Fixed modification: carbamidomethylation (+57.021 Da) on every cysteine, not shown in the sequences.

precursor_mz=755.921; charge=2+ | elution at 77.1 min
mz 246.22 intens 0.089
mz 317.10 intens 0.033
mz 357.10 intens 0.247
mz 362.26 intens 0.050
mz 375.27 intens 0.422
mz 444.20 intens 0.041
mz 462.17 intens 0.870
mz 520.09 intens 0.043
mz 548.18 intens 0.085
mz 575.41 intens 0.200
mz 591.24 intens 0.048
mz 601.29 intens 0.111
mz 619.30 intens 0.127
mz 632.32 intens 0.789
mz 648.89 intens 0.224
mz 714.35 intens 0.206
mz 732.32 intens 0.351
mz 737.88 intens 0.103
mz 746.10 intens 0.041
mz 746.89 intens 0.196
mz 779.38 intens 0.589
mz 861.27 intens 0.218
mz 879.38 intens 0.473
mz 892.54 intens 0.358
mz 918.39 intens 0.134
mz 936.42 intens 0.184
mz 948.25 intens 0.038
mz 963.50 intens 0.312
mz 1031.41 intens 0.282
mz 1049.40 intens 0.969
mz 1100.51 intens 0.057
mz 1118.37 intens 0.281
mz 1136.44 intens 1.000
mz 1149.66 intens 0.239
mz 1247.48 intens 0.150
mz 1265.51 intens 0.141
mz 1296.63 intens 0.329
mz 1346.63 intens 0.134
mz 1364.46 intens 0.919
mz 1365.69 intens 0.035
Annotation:
246.22 → y2 +VK
375.27 → y3 +E
462.17 → y4 +S
632.32 → y6 +GL
317.10 → y6^2+
779.38 → y7 +F
892.54 → y8 +I
963.50 → y9 +A
1149.66 → y10 +W
1296.63 → y11 +F
648.89 → y11^2+
362.26 → b3 +TLF
548.18 → b4 +W
619.30 → b5 +A
732.32 → b6 +I
879.38 → b7 +F
936.42 → b8 +G
1049.40 → b9 +L
1136.44 → b10 +S
1265.51 → b11 +E
1364.46 → b12 +V
357.10 → y3-18
444.20 → y4-18
601.29 → b5-18
714.35 → b6-18
861.27 → b7-18
918.39 → b8-18
1031.41 → b9-18
1118.37 → b10-18
1247.48 → b11-18
1346.63 → b12-18
520.09 → a4
591.24 → a5
575.41 → y5 or y10^2+
746.89 → prec-18^2+
Plausible peptides: {"TLFWAIFGLSEVK": "almost certain"}
Mods: none | Backbone bonds with an ion: 11 of 12 | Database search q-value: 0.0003

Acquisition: The study covers Mus musculus and Rattus norvegicus. Proteins were proteolysed with trypsin. Fragment tolerance: 0.5 m/z.